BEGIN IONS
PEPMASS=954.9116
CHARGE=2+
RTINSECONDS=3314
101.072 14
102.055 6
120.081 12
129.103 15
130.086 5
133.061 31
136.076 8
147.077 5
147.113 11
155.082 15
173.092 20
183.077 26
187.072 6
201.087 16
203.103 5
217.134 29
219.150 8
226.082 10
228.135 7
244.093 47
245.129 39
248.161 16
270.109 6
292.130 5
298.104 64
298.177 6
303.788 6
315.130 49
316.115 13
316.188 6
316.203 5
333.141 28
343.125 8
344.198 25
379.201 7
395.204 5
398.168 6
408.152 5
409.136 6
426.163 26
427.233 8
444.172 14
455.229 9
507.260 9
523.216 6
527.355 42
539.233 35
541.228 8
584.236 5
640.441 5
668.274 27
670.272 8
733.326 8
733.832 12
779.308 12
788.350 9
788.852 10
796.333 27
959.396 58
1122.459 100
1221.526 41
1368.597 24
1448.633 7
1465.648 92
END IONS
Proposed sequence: EADQPFVYYQEC(cam)MTK
Certainty: 99%
Modifications: carbamidomethylation on C12; Elemental formula: C84H121N19O28S2; Theoretical neutral mass: 1907.8070 Da; Precursor mass error: +0.9 ppm; Bonds covered: 13 of 14; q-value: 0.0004; Source protein: Talin-2-like (LOC116304195, A0A6P8IU60)
What each peak is:
101.072: imm(Q)
102.055: a(1)
120.081: imm(F)
129.103: y(1)-H2O
130.086: y(1)-NH3
136.076: imm(Y)
147.113: y(1)
173.092: a(2)
183.077: b(2)-H2O
187.072: int AD
201.087: b(2)
217.134: int PF-CO
244.093: int DQ
245.129: int PF
248.161: y(2)
292.130: int YQ
298.104: b(3)-H2O
315.130: int ADQ
316.115: b(3)
344.198: int PFV
379.201: y(3)
426.163: b(4)-H2O
444.172: b(4)
507.260: int PFVY
523.216: b(5)-H2O
539.233: y(4)
541.228: b(5)
584.236: int YYQE
668.274: y(5)
733.326: y(11)^2+
733.832: y(11)^2+ M+1
779.308: y(6)-NH3
788.350: y(12)-H2O^2+
788.852: y(12)-H2O^2+ M+1
796.333: y(6)
959.396: y(7)
1122.459: y(8)
1221.526: y(9)
1368.597: y(10)
1448.633: y(11)-NH3
1465.648: y(11)

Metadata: Sampled organism(s): Actinia fragacea. Sample details: extract: SDT buffer protein extract, trypsin digest. Proteins were proteolysed with trypsin. Mass spectrometer Q Exactive HF, fragmentation HCD.